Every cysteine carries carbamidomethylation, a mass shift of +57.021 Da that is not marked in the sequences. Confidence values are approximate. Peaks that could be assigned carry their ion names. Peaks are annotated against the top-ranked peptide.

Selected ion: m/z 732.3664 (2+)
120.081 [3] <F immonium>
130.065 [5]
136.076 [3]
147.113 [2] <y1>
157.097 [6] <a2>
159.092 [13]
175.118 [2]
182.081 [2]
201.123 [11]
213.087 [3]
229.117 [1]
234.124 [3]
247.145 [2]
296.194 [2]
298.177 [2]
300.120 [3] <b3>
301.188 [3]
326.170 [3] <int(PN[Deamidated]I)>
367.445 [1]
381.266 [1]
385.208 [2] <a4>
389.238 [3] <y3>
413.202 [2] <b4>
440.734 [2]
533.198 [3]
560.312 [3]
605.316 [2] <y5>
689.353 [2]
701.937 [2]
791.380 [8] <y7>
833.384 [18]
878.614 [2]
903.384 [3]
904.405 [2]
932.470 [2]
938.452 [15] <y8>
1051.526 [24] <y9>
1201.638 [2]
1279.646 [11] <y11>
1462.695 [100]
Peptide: SPN[Deamidated]IIFADTDLEK 99%
Mods: deamidation on N3
Chemical formula: C65H102N14O24
Matched intensity: 30%
Cleavages seen: 8 of 12
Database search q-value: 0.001

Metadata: Organisms in this study: Spodoptera frugiperda and Trichoplusia ni. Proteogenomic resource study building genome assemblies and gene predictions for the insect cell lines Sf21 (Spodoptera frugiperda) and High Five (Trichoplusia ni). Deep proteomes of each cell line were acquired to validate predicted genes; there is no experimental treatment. The sample: strain: High Five; material: cells; extract: tryptic peptides, high pH reversed-phase prefractionated; method: MaxQuant Andromeda peak list, HCD FTMS. The enzyme used for digestion was trypsin. Fragment peaks have been charge-reduced to 1+ wherever their charge could be determined.